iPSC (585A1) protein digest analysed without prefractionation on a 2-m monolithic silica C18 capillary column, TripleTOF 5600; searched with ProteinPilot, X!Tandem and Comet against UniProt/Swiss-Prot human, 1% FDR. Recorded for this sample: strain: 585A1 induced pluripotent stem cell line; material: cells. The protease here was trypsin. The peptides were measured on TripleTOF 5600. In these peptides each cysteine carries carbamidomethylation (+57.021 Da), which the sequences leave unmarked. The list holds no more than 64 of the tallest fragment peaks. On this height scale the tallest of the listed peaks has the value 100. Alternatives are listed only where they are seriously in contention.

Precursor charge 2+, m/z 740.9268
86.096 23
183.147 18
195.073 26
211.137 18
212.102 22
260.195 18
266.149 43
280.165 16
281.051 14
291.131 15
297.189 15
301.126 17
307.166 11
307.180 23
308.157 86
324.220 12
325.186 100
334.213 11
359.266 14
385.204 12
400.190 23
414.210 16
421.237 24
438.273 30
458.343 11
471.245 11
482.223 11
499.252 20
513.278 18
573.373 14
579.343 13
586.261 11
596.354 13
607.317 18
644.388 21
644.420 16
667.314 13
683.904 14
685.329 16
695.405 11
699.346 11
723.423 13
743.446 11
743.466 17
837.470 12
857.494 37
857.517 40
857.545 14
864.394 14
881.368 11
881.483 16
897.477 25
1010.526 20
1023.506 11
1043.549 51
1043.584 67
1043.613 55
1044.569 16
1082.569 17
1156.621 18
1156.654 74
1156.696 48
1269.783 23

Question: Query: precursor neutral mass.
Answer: By the relation M = (m/z − 1.00728) × 2, M is 1479.839 Da.

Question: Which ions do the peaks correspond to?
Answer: [(260.195, "y(2) +IK"), (359.266, "y(3) +V"), (458.343, "y(4) +V"), (644.388, "y(6) +AD"), (743.466, "y(7) +V"), (857.517, "y(8) +N"), (1043.584, "y(9) +W"), (1156.654, "y(10) +L"), (683.904, "y(12)++ +PI"), (212.102, "b(2) +NP"), (325.186, "b(3) +I"), (438.273, "b(4) +L"), (837.470, "b(7) +WNV"), (1023.506, "b(9) +AD"), (195.073, "b(2)-NH3"), (307.180, "b(3)-H2O"), (308.157, "b(3)-NH3"), (421.237, "b(4)-NH3"), (607.317, "b(5)-NH3"), (297.189, "a(3)"), (301.126, "int WN"), (385.204, "int VADV"), (414.210, "int LWN"), (513.278, "int LWNV"), (86.096, "imm(L/I)")]

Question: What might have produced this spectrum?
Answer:
1. NPILWNVADVVIK (0.99)

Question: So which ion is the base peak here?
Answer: m/z: 325.186 | Ion: b(3) | Description: the first 3 residues (NPI), charge 1+

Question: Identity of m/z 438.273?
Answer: m/z 438.273 = b(4); the first 4 residues (NPIL), charge 1+.